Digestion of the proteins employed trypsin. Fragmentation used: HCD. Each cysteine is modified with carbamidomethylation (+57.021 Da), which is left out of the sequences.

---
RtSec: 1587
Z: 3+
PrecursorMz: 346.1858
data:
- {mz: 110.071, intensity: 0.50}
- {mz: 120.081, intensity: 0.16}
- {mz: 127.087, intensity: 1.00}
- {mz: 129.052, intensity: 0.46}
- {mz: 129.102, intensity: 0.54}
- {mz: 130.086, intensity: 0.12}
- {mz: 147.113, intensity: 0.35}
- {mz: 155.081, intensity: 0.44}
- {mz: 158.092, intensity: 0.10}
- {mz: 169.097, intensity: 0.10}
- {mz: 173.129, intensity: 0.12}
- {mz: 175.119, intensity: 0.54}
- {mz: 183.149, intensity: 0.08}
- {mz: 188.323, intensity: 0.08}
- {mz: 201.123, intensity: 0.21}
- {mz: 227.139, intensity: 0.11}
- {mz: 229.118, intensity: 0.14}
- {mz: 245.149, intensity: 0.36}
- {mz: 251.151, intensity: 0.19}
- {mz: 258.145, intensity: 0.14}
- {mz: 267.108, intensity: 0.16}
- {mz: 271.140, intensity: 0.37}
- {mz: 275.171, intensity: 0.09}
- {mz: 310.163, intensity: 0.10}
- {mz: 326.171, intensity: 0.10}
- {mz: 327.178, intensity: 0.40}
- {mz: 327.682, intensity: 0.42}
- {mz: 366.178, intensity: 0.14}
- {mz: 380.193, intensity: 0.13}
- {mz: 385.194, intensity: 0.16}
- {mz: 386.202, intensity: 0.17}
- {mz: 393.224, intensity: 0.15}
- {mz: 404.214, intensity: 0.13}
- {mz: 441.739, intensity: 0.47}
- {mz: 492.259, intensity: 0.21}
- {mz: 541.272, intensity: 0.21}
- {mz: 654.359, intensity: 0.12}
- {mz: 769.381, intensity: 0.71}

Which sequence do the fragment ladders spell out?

The precursor sits at m/z 346.1858 with charge 3+, so the neutral mass is 1035.536 Da.

y series, reading in from the C-terminus, initial value water plus a proton (19.018):
y1 147.113: +128.095 = K
y2 275.171: +128.058 = Q
y3 404.214: +129.043 = E
y4 541.272: +137.058 = H
y5 654.359: +113.087 = L/I
y6 769.381: +115.022 = D
What is left from the last y ion to MH+: 267.16 = residues left unassigned

The steps fix <267.16>DLHEQK, where a mass stands for residues that they leave open. Any L could be I.

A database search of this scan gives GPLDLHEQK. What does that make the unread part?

267.16: GPL, 267.158 by calculation
Total: 1035.535 Da calculated, 1035.536 Da from the precursor.

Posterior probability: 99%
Identified fragments: a2 at 127.09, y6 at 769.38, y1-H2O at 129.10, imm H at 110.07, y7++ at 441.74, b2 at 155.08, y5++ at 327.68, y8+++ at 327.18, y4++ at 271.14, y1 at 147.11, y4 at 541.27, int. LD-CO at 201.12, int. LH at 251.15, y3-H2O at 386.20, y6++ at 385.19, int. HE at 267.11, y2-NH3 at 258.15, int. LD at 229.12, int. DLH at 366.18, y3 at 404.21, int. LHE at 380.19, y5 at 654.36, y1-NH3 at 130.09, int. PLD at 326.17, y2 at 275.17